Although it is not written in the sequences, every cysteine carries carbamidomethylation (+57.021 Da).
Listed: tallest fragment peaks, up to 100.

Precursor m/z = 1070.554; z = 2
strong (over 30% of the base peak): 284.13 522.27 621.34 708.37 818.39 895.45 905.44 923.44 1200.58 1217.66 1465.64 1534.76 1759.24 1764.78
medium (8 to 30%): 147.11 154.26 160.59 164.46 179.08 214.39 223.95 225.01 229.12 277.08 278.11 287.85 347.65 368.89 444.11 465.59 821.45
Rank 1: YGLGSKDTTPADIISVFNNK (fairly confident)
Mods: none
Chemical formula: C95H150N24O32
Theoretical neutral mass: 2139.0848 Da
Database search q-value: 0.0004
Protein match: Pyruvate:ferredoxin oxidoreductase (nifJ, B0MBA7)
Position in protein: 363-382
Species: Anaerostipes caccae
Matched peaks:
y11: 1217.66
internal PAD: 284.13
y4: 522.27
b9: 923.44
y6: 708.37
y14: 1534.76
b9-H2O: 905.44
y5: 621.34
y17-NH3 2+: 895.45
y7: 821.45
internal DI: 229.12
y1: 147.11

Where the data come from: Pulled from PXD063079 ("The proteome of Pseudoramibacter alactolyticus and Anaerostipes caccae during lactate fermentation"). Species listed for the study: Anaerostipes caccae and Pseudoramibacter alactolyticus. Conditions of this sample: material: cells; time: mid-exponential phase. The protease here was trypsin. Fragmentation: HCD; instrument: Q Exactive.